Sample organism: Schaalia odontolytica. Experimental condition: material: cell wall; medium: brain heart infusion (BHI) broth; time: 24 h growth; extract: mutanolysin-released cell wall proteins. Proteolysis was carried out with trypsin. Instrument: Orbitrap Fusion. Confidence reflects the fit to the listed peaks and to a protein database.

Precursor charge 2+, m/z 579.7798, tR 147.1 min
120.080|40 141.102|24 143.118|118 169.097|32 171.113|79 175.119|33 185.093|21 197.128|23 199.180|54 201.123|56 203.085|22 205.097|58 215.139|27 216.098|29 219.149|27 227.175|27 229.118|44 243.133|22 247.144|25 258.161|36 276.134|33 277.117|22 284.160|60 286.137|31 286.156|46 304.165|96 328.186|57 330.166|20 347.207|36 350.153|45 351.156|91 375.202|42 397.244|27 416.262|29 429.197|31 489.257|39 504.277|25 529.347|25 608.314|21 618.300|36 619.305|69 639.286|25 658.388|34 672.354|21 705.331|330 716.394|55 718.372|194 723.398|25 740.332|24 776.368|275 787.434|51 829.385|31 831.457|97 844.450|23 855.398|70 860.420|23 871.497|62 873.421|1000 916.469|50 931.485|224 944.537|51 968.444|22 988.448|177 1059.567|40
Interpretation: GLDPASEQWR (confident, 99%)
PTMs: none | Elemental formula: C50H75N15O17 | Theoretical neutral mass: 1157.5465 Da | Mass error: -1.3 ppm | Share of listed intensity explained: 50% | Backbone bonds with an ion: 7 of 9 | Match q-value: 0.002 | Protein: Cysteine--tRNA ligase (cysS, A0A0V8RZS3) | Organism: Schaalia odontolytica | Observed mass: 1157.545 Da | Stretches of unproven order: G1-L2, Q8-W9
Peaks accounted for: 873.421 y7; 705.331 y5; 776.368 y6; 988.448 y8; 143.118 a2; 171.113 b2; 201.123 int LD-CO; 229.118 int LD; 489.257 y3; 618.300 y4; 175.119 y1; 169.097 int PA; 286.137 b3; 141.102 int PA-CO